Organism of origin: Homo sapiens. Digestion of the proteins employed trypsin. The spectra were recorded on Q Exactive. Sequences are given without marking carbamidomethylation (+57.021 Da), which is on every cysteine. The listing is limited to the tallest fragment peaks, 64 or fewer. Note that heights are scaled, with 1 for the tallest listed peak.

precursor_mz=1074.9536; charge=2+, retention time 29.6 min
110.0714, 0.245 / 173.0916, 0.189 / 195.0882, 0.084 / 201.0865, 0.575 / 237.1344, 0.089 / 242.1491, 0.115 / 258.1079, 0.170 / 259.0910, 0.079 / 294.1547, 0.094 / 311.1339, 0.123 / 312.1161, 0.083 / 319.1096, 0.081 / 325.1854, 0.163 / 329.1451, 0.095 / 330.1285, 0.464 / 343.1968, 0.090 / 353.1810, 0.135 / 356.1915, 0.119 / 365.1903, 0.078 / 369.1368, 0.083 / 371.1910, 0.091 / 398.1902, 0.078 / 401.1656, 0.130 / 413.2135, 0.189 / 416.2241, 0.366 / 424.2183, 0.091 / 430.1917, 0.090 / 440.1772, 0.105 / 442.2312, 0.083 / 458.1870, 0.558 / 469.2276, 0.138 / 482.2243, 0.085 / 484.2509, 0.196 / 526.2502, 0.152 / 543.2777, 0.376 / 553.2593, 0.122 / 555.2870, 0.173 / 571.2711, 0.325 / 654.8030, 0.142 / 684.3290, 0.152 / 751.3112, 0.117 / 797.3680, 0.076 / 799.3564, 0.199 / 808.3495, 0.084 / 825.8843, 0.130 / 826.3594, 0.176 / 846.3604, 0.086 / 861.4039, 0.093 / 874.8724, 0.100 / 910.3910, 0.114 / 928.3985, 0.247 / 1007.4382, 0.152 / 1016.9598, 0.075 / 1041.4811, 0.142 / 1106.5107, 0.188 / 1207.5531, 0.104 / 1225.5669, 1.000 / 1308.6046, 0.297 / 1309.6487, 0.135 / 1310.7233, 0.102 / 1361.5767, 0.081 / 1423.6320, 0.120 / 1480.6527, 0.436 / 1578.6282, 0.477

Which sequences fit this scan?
{"AEEAGIGDT[Phospho]PSLEDEAAGHVT": "99%"}

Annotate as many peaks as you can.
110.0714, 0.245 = imm. H / 173.0916, 0.189 = a2 / 195.0882, 0.084 = internal GH / 201.0865, 0.575 = b2 / 237.1344, 0.089 = internal HV / 242.1491, 0.115 = internal AGI / 258.1079, 0.170 = internal EAG / 259.0910, 0.079 = internal EE / 294.1547, 0.094 = internal GHV / 311.1339, 0.123 = n/a / 312.1161, 0.083 = b3-H2O / 319.1096, 0.081 = n/a / 325.1854, 0.163 = n/a / 329.1451, 0.095 = internal EAAG / 330.1285, 0.464 = b3 / 343.1968, 0.090 = n/a / 353.1810, 0.135 = n/a / 356.1915, 0.119 = y3 / 365.1903, 0.078 = internal AGHV / 369.1368, 0.083 = n/a / 371.1910, 0.091 = internal EAGI / 398.1902, 0.078 = n/a / 401.1656, 0.130 = b4 / 413.2135, 0.189 = y4 / 416.2241, 0.366 = n/a / 424.2183, 0.091 = n/a / 430.1917, 0.090 = a5 / 440.1772, 0.105 = b5-H2O / 442.2312, 0.083 = n/a / 458.1870, 0.558 = b5 / 469.2276, 0.138 = n/a / 482.2243, 0.085 = n/a / 484.2509, 0.196 = y5 / 526.2502, 0.152 = n/a / 543.2777, 0.376 = a6 / 553.2593, 0.122 = b6-H2O / 555.2870, 0.173 = y6 / 571.2711, 0.325 = b6 / 654.8030, 0.142 = y13-H3PO4^2 / 684.3290, 0.152 = y7 / 751.3112, 0.117 = n/a / 797.3680, 0.076 = y16-H3PO4^2 / 799.3564, 0.199 = y8 / 808.3495, 0.084 = n/a / 825.8843, 0.130 = y17-H3PO4^2 / 826.3594, 0.176 = b9-H3PO4 / 846.3604, 0.086 = y16^2 / 861.4039, 0.093 = y18-H3PO4^2 / 874.8724, 0.100 = y17^2 / 910.3910, 0.114 = y18^2 / 928.3985, 0.247 = y9 / 1007.4382, 0.152 = n/a / 1016.9598, 0.075 = n/a / 1041.4811, 0.142 = y10 / 1106.5107, 0.188 = n/a / 1207.5531, 0.104 = y12-H2O / 1225.5669, 1.000 = y12 / 1308.6046, 0.297 = y13-H3PO4 / 1309.6487, 0.135 = n/a / 1310.7233, 0.102 = n/a / 1361.5767, 0.081 = n/a / 1423.6320, 0.120 = y14-H3PO4 / 1480.6527, 0.436 = y15-H3PO4 / 1578.6282, 0.477 = y15

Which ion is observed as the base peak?
m/z 1225.5669 is due to y12, that is, the last 12 residues (PSLEDEAAGHVT), charge 1+.

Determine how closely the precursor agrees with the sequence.
By calculation the m/z is 1074.9521, which means an error of +1.4 ppm.

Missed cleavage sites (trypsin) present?
It has none.